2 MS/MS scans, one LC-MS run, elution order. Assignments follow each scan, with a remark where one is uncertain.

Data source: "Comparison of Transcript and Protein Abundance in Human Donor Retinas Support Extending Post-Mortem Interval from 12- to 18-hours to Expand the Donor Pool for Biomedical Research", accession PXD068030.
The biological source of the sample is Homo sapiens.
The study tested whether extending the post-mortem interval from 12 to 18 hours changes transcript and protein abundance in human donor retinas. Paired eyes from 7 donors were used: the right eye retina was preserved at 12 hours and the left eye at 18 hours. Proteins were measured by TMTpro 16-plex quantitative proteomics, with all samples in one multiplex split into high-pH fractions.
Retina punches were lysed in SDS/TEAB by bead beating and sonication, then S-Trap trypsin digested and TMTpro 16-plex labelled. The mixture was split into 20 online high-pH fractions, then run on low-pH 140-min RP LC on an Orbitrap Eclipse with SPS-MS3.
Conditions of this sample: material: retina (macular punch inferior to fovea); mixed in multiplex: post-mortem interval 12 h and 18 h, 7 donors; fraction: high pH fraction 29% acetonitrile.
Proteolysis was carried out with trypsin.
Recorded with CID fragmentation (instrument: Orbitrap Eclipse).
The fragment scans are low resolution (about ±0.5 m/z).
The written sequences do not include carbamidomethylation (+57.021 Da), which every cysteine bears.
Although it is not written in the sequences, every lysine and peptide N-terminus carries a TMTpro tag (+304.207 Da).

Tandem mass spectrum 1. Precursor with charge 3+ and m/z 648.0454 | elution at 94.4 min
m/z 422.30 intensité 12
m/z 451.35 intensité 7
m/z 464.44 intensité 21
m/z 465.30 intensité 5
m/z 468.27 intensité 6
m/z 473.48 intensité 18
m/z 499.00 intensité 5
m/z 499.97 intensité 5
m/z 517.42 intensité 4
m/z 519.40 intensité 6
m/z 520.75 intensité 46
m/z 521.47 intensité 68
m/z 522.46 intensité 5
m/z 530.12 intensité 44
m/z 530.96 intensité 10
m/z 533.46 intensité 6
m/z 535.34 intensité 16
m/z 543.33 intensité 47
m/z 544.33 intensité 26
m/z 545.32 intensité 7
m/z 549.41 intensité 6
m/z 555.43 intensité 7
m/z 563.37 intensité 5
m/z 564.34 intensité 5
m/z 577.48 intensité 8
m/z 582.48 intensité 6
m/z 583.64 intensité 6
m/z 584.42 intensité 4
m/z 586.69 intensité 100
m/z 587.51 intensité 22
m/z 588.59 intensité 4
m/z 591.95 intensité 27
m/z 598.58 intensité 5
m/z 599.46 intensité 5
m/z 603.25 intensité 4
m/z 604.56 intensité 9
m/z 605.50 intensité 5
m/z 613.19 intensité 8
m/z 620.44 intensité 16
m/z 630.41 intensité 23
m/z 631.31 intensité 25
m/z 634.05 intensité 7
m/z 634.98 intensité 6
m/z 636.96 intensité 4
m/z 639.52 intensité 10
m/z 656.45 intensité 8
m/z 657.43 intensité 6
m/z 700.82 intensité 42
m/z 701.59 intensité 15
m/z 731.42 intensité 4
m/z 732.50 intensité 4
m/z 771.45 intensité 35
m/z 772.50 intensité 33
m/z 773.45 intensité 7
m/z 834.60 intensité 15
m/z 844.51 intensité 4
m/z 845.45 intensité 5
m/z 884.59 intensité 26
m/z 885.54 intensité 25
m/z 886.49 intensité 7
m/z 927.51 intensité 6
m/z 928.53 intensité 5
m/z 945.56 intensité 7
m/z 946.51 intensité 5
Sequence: DVPDLTLIDLPGITR - 90%
Molecular formula: C81[13C]7H149N19[15N]2O27
Error: +1.9 ppm
Matched intensity: 41%
Organism: Homo sapiens
Assigned peaks:
473.48: b6++
519.40: b2
520.75: b7-H2O++
530.12: b7++
543.33: y5
586.69: b8++
656.45: y6
700.82: b10++
731.42: b4
771.45: y7
844.51: b5
884.59: y8 or b14++
945.56: b6

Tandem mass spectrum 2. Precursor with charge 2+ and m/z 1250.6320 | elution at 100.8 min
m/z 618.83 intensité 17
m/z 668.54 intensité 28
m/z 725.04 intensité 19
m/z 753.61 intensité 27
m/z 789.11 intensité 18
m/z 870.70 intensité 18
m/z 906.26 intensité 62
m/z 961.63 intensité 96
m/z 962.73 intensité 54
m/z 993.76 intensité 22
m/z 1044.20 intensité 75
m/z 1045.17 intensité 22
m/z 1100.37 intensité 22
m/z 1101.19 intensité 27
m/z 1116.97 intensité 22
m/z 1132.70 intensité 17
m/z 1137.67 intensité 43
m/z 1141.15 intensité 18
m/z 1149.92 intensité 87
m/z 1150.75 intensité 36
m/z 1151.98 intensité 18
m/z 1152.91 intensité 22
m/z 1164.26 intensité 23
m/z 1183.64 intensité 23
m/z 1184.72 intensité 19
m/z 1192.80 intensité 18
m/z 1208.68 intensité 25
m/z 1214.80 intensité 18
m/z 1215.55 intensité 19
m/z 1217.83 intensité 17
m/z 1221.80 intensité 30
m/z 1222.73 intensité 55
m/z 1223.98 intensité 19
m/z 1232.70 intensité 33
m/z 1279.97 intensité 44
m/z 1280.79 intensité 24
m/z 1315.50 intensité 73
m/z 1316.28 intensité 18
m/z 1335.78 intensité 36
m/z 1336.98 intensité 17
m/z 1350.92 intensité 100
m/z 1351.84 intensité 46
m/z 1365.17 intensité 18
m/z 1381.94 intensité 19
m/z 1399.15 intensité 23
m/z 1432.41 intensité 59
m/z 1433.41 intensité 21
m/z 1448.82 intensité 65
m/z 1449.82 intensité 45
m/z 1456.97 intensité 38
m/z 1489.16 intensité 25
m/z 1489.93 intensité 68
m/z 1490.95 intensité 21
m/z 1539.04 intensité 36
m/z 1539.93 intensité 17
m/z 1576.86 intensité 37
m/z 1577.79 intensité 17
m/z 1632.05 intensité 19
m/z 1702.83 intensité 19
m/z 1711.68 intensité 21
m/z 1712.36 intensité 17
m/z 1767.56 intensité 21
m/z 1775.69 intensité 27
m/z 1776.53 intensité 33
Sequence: RLHIGEGPYECSECGK - 35%
Assigned peaks:
668.54: y3
993.76: b6-NH3
1456.97: b10